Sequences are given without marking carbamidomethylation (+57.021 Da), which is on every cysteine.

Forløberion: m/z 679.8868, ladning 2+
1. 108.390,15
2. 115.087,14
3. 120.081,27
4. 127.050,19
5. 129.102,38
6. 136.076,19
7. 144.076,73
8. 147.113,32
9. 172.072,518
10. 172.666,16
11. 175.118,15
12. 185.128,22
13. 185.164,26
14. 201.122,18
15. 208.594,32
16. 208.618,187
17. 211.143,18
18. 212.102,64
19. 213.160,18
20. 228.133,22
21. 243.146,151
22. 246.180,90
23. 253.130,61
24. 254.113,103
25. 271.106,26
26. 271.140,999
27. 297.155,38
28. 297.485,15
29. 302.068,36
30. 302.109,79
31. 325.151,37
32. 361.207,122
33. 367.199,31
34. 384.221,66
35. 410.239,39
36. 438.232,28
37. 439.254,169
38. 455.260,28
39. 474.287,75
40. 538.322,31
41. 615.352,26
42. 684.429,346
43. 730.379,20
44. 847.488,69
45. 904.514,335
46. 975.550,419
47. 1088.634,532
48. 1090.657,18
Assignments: {"y1": 147.11, "y2": 246.18, "y3": 361.21, "y4": 474.29, "y6": 684.43, "y7": 847.49, "y8": 904.51, "y9": 975.55, "y10": 1088.63, "b2": 172.07, "b3": 271.14, "b4": 384.22, "b5": 455.26, "y1-H2O": 129.10, "b3-H2O": 253.13, "b3-NH3": 254.11, "b4-NH3": 367.20, "b5-NH3": 438.23, "a2": 144.08, "a3": 243.15, "internal LA": 185.13, "internal VL-CO": 185.16, "internal PL": 211.14, "internal VL": 213.16, "internal PLID": 439.25, "internal PLIDV": 538.32, "immonium Y": 136.08}
Sequence: NGVLAGYPLIDVK - almost certain, 99%
Modified residues: none
Molecular formula: C63H103N15O18
Theoretical neutral mass: 1357.7606 Da
Mass error: -1.1 ppm
Bond coverage: 10 of 12
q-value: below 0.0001
Neutral mass: 1357.759 Da
Order not fixed by the main ion series: N1-G2, P8-L9

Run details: The sample: organism: Liquorilactobacillus hordei; strain: TMW 1.1822; material: whole culture cells; treatment: none (single culture); time: 10 hour; medium: water kefir medium. The digestion used trypsin. Spectra were acquired by HCD fragmentation; the instrument was Q Exactive HF.